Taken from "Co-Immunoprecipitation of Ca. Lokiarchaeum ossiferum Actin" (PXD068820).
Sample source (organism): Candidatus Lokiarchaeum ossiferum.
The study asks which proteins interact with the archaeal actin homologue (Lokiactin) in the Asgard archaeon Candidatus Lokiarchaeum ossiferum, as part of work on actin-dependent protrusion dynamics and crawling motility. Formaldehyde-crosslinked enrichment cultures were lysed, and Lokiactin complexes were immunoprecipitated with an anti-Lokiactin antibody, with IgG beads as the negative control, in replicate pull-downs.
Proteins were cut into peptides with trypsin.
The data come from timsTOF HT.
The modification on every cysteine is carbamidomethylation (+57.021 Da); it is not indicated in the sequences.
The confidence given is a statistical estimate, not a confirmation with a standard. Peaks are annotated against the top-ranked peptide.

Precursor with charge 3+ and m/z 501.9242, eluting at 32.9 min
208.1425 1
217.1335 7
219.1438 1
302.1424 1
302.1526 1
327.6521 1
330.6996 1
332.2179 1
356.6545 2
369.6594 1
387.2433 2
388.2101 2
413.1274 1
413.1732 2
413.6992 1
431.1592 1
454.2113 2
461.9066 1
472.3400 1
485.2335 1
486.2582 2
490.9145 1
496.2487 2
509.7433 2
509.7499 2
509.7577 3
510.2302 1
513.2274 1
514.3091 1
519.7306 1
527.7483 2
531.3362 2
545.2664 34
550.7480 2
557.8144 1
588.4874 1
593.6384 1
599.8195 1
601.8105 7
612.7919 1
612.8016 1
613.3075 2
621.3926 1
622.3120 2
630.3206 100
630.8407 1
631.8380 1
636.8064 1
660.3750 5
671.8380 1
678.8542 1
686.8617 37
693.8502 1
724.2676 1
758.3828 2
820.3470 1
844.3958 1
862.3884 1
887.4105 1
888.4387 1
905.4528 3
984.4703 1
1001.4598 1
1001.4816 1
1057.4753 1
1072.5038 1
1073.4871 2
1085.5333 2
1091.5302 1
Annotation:
mz,ion
531.34,y4
660.38,y5 +E
388.21,y6++ +D
509.75,y8++ +NE
545.27,y9++ +A
601.81,y10++ +I
630.32,y11++ +G
686.86,y12++ +L
302.15,b3 +MLG
844.40,b8
514.31,y4-NH3
758.38,y6-NH3
887.41,y7-NH3
1001.46,y8-NH3
1072.50,y9-NH3
217.13,a2
496.25,precursor-NH3+++
Peptide matches:
- MLGIANEDESIRR (confidence 99%)
PTMs: none
Molecular formula: C61H106N20O22S
Theoretical neutral mass: 1502.7511 Da
From protein: GTP-binding protein (NEF87_000693, A0ABY6HLM2)
Position in protein: 36-48
Neutral mass: 1502.751 Da
Order not fixed by the main ion series: N6-E7, S10-R13